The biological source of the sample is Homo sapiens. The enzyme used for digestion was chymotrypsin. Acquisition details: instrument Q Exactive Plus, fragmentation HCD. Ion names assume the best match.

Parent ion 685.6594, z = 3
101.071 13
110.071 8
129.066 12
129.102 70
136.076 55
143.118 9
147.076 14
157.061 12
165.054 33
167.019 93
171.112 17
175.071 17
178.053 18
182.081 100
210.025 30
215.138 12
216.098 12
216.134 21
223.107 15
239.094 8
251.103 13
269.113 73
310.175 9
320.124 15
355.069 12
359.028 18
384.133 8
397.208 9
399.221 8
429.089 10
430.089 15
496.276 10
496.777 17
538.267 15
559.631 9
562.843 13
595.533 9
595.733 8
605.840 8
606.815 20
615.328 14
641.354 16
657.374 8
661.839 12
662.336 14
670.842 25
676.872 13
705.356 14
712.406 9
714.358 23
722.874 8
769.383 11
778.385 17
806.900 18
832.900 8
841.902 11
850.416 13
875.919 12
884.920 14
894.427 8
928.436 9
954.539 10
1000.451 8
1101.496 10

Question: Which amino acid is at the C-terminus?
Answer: Tyrosine, symbol Y.

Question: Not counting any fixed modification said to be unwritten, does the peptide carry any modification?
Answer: Negative.

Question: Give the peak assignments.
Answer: 182.081 [y1 +Y]; 269.113 [y2 +S]; 712.406 [b6]; 954.539 [b8 +LE]; 606.815 [b10^2+ +EE]; 670.842 [b11^2+ +Q]; 714.358 [b12^2+ +S]; 778.385 [b13^2+ +Q]; 806.900 [b14^2+ +G]; 850.416 [b15^2+ +S]; 251.103 [y2-H2O]; 661.839 [b11-H2O^2+]; 662.336 [b11-NH3^2+]; 705.356 [b12-H2O^2+]; 769.383 [b13-H2O^2+]; 841.902 [b15-NH3^2+]; 884.920 [b16-H2O^2+]; 928.436 [b17-H2O^2+]; 101.071 [a1]; 143.118 [int VA-CO]; 147.076 [int SS-CO]; 157.061 [int SS-H2O]; 171.112 [int VA]; 175.071 [int SS]; 216.098 [int QS]; 136.076 [immonium Y]

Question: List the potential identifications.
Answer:
#1 QRKVAELEEEQSQGSSSY (prob. 0.99)

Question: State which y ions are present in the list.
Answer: y1 and y2.